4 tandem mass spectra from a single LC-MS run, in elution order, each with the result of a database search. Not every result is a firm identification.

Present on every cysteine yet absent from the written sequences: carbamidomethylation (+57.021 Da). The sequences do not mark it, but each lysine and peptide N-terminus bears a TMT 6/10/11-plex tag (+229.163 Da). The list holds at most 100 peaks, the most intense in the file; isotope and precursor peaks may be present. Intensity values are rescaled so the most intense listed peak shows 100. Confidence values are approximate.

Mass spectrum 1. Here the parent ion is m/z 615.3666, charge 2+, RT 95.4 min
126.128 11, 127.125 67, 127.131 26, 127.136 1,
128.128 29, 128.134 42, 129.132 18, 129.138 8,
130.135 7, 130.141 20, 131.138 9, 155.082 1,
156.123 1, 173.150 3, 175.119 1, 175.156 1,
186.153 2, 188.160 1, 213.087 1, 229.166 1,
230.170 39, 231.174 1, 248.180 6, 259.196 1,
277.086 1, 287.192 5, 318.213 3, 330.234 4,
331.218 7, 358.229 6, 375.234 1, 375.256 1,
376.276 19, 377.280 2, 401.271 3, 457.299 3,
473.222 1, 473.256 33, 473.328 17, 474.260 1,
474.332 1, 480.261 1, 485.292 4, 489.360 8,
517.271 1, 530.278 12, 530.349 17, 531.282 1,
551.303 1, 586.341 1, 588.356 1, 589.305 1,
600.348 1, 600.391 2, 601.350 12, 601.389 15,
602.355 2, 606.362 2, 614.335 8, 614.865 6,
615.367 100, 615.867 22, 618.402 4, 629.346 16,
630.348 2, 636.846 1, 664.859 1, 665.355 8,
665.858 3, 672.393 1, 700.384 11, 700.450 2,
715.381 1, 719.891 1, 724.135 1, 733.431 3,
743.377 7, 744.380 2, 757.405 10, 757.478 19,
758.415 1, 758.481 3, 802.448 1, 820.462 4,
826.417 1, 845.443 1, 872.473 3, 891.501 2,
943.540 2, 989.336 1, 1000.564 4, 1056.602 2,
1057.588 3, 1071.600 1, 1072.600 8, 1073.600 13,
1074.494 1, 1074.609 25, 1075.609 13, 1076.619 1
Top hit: no peptide assigned

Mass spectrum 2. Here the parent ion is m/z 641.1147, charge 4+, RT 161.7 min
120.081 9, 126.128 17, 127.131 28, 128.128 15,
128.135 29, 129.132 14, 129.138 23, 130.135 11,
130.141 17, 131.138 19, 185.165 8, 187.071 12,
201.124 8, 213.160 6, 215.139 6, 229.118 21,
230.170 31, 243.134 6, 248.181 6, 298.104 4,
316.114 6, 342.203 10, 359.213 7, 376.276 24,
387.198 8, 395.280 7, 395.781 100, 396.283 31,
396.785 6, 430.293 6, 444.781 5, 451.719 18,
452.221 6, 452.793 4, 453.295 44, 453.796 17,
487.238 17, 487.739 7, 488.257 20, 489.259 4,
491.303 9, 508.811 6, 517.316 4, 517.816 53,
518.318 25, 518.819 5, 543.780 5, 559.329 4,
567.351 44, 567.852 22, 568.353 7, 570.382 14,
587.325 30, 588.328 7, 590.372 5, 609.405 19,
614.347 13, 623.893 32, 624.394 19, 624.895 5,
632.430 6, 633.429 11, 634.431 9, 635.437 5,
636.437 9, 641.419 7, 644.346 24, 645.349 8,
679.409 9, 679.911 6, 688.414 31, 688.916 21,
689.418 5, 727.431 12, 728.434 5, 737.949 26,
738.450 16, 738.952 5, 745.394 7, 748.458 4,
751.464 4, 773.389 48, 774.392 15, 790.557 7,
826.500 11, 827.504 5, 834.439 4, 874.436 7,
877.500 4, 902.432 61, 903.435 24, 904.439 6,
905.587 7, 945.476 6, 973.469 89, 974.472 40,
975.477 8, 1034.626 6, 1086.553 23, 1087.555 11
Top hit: no peptide assigned
Seems to contain ions of: AQQGIVFLDEVDK/3 at m/z 640.70, with y_1 376.276 | y_2 491.303 | y_3 590.372 | b_4 614.347 | b_5 727.431 | b_6 826.500 | y_5 834.439

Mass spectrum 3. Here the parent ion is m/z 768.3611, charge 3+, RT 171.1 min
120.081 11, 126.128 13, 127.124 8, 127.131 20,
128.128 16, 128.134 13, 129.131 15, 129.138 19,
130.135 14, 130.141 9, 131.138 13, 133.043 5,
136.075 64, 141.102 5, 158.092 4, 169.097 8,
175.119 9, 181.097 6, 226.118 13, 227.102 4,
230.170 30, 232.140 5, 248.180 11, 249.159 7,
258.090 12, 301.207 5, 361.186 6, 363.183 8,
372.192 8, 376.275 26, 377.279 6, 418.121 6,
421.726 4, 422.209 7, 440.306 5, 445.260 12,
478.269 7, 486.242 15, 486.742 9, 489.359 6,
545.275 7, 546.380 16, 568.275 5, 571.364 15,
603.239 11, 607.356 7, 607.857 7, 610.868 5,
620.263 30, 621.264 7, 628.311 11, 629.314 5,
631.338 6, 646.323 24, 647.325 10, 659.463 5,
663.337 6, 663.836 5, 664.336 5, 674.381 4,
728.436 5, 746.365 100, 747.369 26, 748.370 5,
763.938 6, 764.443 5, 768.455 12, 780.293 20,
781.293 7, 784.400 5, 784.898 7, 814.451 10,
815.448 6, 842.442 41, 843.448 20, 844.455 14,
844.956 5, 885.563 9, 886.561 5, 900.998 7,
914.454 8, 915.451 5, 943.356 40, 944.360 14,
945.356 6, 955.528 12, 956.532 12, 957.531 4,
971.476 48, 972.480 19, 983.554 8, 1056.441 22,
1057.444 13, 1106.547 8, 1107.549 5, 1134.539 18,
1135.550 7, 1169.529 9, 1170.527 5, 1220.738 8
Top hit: no confident match

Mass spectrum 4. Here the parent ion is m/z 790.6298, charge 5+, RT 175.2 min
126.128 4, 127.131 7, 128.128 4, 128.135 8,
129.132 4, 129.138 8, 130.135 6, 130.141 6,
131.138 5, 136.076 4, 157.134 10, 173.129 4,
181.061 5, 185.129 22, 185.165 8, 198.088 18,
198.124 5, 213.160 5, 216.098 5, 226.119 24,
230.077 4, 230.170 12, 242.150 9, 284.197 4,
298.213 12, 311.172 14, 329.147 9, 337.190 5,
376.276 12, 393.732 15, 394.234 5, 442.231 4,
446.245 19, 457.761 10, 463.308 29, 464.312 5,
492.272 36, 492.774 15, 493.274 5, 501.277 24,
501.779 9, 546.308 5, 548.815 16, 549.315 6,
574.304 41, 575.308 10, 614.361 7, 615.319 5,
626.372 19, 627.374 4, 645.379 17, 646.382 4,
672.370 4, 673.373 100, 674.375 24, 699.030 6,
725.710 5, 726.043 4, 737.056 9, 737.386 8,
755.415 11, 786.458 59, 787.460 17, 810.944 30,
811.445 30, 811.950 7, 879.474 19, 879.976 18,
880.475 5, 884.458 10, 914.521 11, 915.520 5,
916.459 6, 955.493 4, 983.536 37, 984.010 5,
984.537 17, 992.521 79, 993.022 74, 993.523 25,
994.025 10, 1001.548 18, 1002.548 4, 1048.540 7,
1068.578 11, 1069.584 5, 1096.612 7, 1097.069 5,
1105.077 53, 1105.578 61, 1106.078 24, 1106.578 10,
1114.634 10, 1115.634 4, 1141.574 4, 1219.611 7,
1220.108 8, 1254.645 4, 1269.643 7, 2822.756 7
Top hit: none found

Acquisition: In terms of species, the sample is from Homo sapiens. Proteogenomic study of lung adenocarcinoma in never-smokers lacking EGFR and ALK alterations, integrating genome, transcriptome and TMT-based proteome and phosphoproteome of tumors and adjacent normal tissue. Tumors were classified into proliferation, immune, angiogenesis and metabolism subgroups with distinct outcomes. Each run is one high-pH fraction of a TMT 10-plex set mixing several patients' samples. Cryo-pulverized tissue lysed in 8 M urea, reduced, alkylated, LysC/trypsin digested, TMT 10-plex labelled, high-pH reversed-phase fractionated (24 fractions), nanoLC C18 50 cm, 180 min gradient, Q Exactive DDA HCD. Conditions of this sample: material: lung tissue; clinical group: never-smoker lung adenocarcinoma without EGFR or ALK alteration; extract: tryptic peptides, high-pH reversed-phase fraction, global proteome; fraction: 12. Enzyme used for proteolysis: trypsin. Fragment spectra were generated by HCD and measured on Q Exactive.